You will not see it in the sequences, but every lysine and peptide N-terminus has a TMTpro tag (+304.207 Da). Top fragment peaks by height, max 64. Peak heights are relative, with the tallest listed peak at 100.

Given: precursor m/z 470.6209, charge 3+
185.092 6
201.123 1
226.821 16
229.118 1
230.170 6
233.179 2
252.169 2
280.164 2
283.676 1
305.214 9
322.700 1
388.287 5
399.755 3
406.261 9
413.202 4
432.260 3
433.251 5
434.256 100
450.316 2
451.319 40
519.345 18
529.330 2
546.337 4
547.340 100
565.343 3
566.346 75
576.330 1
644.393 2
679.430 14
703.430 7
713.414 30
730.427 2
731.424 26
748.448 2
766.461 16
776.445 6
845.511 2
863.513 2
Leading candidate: EIPSLDK, probability 99%
Modifications: only the fixed ones | Mass error: -1.0 ppm | Share of listed intensity explained: 89% | Cleavages seen: 6 of 6 | Observed mass: 1408.841 Da | Order taken from the database: none
Assigned peaks: {"int. PS": 185.09, "int. SL": 201.12, "int. LD": 229.12, "y2^2": 283.68, "tag ion": 305.21, "a1": 406.26, "int. PSLD": 413.20, "y5^2": 432.26, "b1": 434.26, "y1": 451.32, "a2": 519.35, "b2-H2O": 529.33, "b2": 547.34, "y2": 566.35, "b3": 644.39, "y3": 679.43, "a4": 703.43, "b4-H2O": 713.41, "b4": 731.42, "y4-H2O": 748.45, "y4": 766.46, "y5-H2O": 845.51, "y5": 863.51}

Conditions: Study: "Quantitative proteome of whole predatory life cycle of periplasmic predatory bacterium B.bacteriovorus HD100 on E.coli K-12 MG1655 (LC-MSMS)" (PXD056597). Sample source (organism): Bdellovibrio bacteriovorus HD100. Conditions of this sample: strain: HD100 and K-12 MG1655; material: cell pellet; genotype: wild type; medium: Ca/HEPES buffer. Proteins were proteolysed with trypsin. The peptides were measured on Orbitrap Fusion Lumos.